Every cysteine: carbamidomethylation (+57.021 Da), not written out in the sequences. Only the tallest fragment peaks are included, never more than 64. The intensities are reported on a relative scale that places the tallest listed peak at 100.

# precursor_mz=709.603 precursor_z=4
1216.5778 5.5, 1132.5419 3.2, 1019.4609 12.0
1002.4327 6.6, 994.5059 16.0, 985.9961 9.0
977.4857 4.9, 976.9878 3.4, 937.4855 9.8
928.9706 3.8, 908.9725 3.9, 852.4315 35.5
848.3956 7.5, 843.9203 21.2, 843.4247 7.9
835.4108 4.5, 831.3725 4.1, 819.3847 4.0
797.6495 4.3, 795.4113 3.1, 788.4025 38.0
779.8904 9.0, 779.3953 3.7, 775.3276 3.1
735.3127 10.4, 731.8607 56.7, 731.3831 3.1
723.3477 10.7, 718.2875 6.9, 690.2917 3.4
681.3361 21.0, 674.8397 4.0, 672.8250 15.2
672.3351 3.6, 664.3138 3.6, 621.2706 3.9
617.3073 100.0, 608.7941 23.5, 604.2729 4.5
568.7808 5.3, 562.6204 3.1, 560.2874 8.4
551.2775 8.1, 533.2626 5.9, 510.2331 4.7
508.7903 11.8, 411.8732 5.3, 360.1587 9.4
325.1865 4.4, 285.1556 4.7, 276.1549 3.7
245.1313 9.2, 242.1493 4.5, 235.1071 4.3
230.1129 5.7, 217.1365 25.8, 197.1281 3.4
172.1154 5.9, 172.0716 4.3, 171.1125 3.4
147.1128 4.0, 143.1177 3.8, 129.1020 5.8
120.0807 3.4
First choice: MLDFNNINGLQLTQPATQGGYGGRRN
Estimated confidence: very high, 99%
Other candidates: -
Mods: none
Formula: C120H191N39O39S
Calculated mass: 2834.3882 Da
Measured neutral mass: 2834.383 Da
Residues whose order the peaks leave open: M1-L2, F4-N5, T17-G19, G20-N26
Interpreted peaks:
1216.5778 5.5 y12-NH3, 1132.5419 3.2 b10, 1019.4609 12.0 b9
1002.4327 6.6 b9-NH3, 994.5059 16.0 y19++, 985.9961 9.0 y19-NH3++
977.4857 4.9 ?, 976.9878 3.4 ?, 937.4855 9.8 y18++
928.9706 3.8 y18-NH3++, 908.9725 3.9 y17++, 852.4315 35.5 y16++
848.3956 7.5 b7, 843.9203 21.2 y16-NH3++, 843.4247 7.9 y16-H2O++
835.4108 4.5 ?, 831.3725 4.1 b7-NH3, 819.3847 4.0 y8-NH3
797.6495 4.3 ?, 795.4113 3.1 ?, 788.4025 38.0 y15++
779.8904 9.0 y15-NH3++, 779.3953 3.7 y7, 775.3276 3.1 ?
735.3127 10.4 b6, 731.8607 56.7 y14++, 731.3831 3.1 ?
723.3477 10.7 y14-NH3++, 718.2875 6.9 b6-NH3, 690.2917 3.4 ?
681.3361 21.0 y13++, 674.8397 4.0 ?, 672.8250 15.2 y13-NH3++
672.3351 3.6 y13-H2O++, 664.3138 3.6 ?, 621.2706 3.9 b5
617.3073 100.0 y12++, 608.7941 23.5 y12-NH3++, 604.2729 4.5 ?
568.7808 5.3 y11++, 562.6204 3.1 ?, 560.2874 8.4 ?
551.2775 8.1 ?, 533.2626 5.9 y10++, 510.2331 4.7 ?
508.7903 11.8 ?, 411.8732 5.3 y12+++, 360.1587 9.4 b3
325.1865 4.4 ?, 285.1556 4.7 internal ING, 276.1549 3.7 ?
245.1313 9.2 b2, 242.1493 4.5 internal LQ, 235.1071 4.3 ?
230.1129 5.7 internal TQ, 217.1365 25.8 a2, 197.1281 3.4 ?
172.1154 5.9 ?, 172.0716 4.3 internal NG, 171.1125 3.4 internal GL
147.1128 4.0 ?, 143.1177 3.8 internal GL-CO, 129.1020 5.8 ?
120.0807 3.4 immonium F

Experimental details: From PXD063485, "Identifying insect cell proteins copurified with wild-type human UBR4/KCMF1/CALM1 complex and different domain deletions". Organism: Trichoplusia ni. Recorded for this sample: strain: High Five cells; material: purified recombinant human UBR4/KCMF1/CALM1 complex with copurified insect proteins; extract: HisTrap affinity and size-exclusion purification. Protease for the digest: trypsin. Recorded with HCD fragmentation (instrument: Orbitrap Exploris 480).